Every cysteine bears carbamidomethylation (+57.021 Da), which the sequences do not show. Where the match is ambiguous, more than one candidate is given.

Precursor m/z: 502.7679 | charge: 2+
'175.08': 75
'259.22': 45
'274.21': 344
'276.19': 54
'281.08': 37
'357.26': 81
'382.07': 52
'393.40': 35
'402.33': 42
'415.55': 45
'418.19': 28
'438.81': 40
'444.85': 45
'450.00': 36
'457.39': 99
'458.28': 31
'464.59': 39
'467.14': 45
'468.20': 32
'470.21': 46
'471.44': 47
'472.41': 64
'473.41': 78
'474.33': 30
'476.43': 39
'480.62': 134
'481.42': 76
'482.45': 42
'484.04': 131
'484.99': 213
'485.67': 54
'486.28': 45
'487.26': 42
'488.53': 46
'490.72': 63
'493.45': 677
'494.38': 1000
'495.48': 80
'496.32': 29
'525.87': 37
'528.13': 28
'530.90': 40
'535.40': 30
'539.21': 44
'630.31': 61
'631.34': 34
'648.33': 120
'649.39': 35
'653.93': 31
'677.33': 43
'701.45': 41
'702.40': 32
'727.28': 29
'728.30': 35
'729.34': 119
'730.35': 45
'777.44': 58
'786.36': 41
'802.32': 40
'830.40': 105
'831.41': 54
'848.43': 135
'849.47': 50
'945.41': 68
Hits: {"RAELCVTR": "99%"}
Monoisotopic mass: 1003.5233 Da | Precursor error: -2.0 ppm | Cleavages seen: 6 of 7 | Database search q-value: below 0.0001 | Measured neutral mass: 1003.521 Da | Residues the ladder does not order: C5-V6
Annotation: 175.08: y1, 276.19: y2, 357.26: b3 or y3-H2O, 470.21: b4, 493.45: precursor-H2O++, 648.33: y5, 649.39: y5 13C, 729.34: b6, 730.35: b6 13C, 777.44: y6, 830.40: b7, 848.43: y7, 849.47: y7 13C

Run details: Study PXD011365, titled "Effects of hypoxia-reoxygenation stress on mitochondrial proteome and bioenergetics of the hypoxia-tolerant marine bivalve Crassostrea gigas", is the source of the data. Species of origin: Magallana gigas. Conditions of this sample: material: gill mitochondria; extract: phosphoprotein-enriched mitochondrial proteins. Protease for the digest: trypsin. Fragment masses are of low resolution, good to about 0.5 m/z.